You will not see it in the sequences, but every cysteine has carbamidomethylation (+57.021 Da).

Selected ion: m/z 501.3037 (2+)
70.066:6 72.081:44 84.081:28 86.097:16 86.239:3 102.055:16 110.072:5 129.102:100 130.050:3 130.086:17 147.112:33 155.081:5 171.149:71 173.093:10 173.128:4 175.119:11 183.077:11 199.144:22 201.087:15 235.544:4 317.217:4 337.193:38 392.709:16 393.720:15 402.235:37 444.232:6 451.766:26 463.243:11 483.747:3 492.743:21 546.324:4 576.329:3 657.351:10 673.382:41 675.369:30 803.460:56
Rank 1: VVKEQTGLK, probability 0.99
Chemical formula: C44H80N12O14 | Calculated mass: 1000.5917 Da | Precursor error: +1.1 ppm | Share of listed intensity explained: 71% | Bond coverage: 6 of 8 | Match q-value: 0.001 | Precursor neutral mass: 1000.593 Da | Order not fixed by the main ion series: Q5-T6, G7-L8
Fragment assignments: [(72.081, "imm(V)"), (84.081, "imm(K-NH3)"), (86.097, "imm(L/I)"), (102.055, "imm(E)"), (129.102, "y1-H2O"), (130.086, "y1-NH3"), (147.112, "y1"), (171.149, "a2"), (199.144, "b2"), (317.217, "y3"), (393.720, "y7-NH3++"), (402.235, "y7++"), (451.766, "y8++"), (546.324, "y5"), (657.351, "y6-H2O"), (675.369, "y6"), (803.460, "y7")]

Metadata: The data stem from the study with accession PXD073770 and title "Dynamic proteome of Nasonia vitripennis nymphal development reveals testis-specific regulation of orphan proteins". Taxon: Nasonia vitripennis. Protein cleavage by trypsin. MS used: Q Exactive HF.